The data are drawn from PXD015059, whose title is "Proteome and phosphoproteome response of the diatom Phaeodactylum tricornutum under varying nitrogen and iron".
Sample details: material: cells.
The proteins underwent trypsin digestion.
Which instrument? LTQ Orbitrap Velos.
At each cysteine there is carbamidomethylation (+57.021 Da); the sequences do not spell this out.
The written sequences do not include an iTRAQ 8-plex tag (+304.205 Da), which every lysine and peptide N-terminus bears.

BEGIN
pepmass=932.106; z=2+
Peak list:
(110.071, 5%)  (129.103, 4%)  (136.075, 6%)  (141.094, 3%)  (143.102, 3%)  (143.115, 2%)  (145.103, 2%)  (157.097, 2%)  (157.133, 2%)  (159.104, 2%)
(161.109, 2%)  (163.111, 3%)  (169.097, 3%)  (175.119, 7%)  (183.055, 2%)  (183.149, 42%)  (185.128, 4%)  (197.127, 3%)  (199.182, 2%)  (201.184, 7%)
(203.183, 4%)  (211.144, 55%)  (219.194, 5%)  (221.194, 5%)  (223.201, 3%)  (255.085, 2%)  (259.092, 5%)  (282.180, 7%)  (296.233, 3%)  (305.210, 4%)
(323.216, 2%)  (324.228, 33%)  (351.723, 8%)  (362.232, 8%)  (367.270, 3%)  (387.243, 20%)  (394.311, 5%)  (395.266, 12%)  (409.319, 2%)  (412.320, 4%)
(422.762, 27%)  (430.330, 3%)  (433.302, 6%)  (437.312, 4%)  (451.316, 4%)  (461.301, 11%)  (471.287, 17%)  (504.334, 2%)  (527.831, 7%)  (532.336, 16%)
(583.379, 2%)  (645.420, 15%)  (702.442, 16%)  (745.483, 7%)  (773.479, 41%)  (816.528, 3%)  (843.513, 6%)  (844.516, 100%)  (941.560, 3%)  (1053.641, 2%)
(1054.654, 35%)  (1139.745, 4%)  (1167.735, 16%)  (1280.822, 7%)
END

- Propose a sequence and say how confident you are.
  GVALGAAPLLLPLLALG (prob. 99%)

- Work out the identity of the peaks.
  583.379 → y6
362.232 → b1
461.301 → b2
532.336 → b3
645.420 → b4
702.442 → b5
773.479 → b6
844.516 → b7
941.560 → b8
1054.654 → b9
1167.735 → b10
1280.822 → b11
433.302 → a2
745.483 → a6
1139.745 → a10
157.133 → internal AL-CO
169.097 → internal AP
183.149 → internal PL-CO
185.128 → internal AL
211.144 → internal PL
282.180 → internal APL
324.228 → internal PLL
395.266 → internal APLL
437.312 → internal PLLL
305.210 → tag ion